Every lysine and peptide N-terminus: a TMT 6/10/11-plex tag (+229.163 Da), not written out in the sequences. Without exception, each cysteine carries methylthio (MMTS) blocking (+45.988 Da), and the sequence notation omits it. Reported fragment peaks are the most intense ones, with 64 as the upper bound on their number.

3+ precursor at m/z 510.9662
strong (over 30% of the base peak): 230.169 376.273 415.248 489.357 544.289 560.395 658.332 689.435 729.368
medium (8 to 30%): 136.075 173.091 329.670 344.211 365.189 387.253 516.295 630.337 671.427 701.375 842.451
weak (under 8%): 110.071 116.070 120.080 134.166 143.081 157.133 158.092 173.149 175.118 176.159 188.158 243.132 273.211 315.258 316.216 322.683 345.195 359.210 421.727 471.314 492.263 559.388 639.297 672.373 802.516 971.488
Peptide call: NAENAIEALK - almost certain, 99%
Modified residues: only the fixed ones | Elemental formula: C61[13C]8H117N15[15N]2O21 | Monoisotopic mass: 1529.8819 Da | Share of listed intensity explained: 85% | Bonds covered: 9 of 9 | Order taken from the database: none
Peak labels:
376.273 → y1
489.357 → y2
560.395 → y3
689.435 → y4
802.516 → y5
344.211 → b1
415.248 → b2
544.289 → b3
658.332 → b4
729.368 → b5
842.451 → b6
971.488 → b7
671.427 → y4-H2O
316.216 → a1
387.253 → a2
516.295 → a3
630.337 → a4
701.375 → a5
243.132 → int. IE
230.169 → intact tag

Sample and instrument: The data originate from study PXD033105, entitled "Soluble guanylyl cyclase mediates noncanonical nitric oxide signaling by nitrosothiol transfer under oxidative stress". The study covers Mus musculus and Rattus norvegicus. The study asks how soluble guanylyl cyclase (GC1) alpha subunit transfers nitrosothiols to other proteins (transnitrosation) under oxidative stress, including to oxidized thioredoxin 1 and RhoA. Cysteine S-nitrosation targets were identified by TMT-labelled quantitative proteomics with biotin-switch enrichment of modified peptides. Enzyme: trypsin. Mass spectrometer: Q Exactive HF.